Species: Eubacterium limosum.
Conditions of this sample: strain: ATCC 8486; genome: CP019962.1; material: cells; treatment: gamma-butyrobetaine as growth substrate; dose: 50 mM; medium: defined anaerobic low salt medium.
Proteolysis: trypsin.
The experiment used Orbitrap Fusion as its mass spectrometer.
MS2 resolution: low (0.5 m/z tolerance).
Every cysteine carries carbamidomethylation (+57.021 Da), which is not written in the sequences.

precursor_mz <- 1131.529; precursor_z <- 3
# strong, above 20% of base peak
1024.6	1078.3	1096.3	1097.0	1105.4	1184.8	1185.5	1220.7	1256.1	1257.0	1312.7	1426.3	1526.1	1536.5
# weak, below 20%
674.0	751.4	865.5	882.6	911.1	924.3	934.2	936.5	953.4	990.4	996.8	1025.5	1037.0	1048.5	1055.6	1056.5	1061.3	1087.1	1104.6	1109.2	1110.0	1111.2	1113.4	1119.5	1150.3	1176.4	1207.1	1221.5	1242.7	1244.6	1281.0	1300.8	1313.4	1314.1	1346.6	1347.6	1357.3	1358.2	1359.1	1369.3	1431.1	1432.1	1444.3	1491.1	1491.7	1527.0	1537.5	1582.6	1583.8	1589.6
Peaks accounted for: 1104.6: y9; 1048.5: y18²⁺; 1105.4: y19²⁺ +L; 1185.5: y20²⁺ +C; 1220.7: y21²⁺ +A; 1256.1: y22²⁺ +A; 1312.7: y23²⁺ +L; 1369.3: y24²⁺ +L; 1426.3: y25²⁺ +N; 1491.1: y26²⁺ +E; 882.6: b8; 953.4: b9 +A; 1024.6: b10 +A; 1184.8: b11 +C; 936.5: b9-NH3; 1526.1: b14 or y27²⁺; 1025.5: b10 13C
Rank 1: EVLAENLLAACLDLECASSNDQTFTHSDLR
Est. probability: 0.90
Other contenders: nothing close
Elemental formula: C141H226N40O53S2
Intensity explained: 47%
Backbone bonds with an ion: 10 of 29
From protein: Propanediol dehydratase (pduC, A0AAC9QSZ4)
Taxon: Eubacterium limosum
Order taken from the database: E1-A4, D13-D21, Q22-R30